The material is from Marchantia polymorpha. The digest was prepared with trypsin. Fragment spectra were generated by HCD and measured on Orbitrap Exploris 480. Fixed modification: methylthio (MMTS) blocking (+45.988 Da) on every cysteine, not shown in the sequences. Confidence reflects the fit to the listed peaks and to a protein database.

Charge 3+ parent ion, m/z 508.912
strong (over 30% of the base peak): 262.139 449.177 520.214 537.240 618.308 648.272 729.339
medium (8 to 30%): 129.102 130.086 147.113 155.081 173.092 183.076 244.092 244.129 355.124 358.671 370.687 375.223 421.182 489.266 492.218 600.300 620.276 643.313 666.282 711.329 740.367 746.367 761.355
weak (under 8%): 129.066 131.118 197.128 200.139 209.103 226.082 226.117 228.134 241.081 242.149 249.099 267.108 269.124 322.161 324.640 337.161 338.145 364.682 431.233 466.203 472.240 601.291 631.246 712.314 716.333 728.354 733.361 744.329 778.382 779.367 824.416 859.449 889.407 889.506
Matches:
1. EAEHAQLQENLDK - firm, 99%
Mods: none; Molecular formula: C63H101N19O25; Monoisotopic mass: 1523.7216 Da; Intensity explained: 69%; Neutral mass: 1523.714 Da; Residues the ladder does not order: E1-Q6
Assignments: 129.10 -> y1-H2O, 130.09 -> y1-NH3, 147.11 -> y1, 173.09 -> a2, 183.08 -> b2-H2O, 200.14 -> NL-CO internal, 209.10 -> HA internal, 226.08 -> EN-H2O internal, 228.13 -> NL internal, 242.15 -> QL internal, 244.09 -> EN internal, 244.13 -> y2-H2O, 249.10 -> EH-H2O internal, 262.14 -> y2, 267.11 -> EH internal, 324.64 -> b6-H2O^2+, 337.16 -> HAQ internal, 338.15 -> AEH internal, 364.68 -> y6-H2O^2+, 375.22 -> y3, 449.18 -> b4-H2O, 466.20 -> EHAQ internal, 472.24 -> y4-NH3, 489.27 -> y4, 520.21 -> b5-H2O, 600.30 -> y5-H2O, 618.31 -> y5, 648.27 -> b6-H2O, 666.28 -> b6, 728.35 -> y6-H2O, 729.34 -> y6-NH3, 746.37 -> y6, 761.36 -> b7-H2O, 779.37 -> b7, 859.45 -> y7, 889.41 -> b8-H2O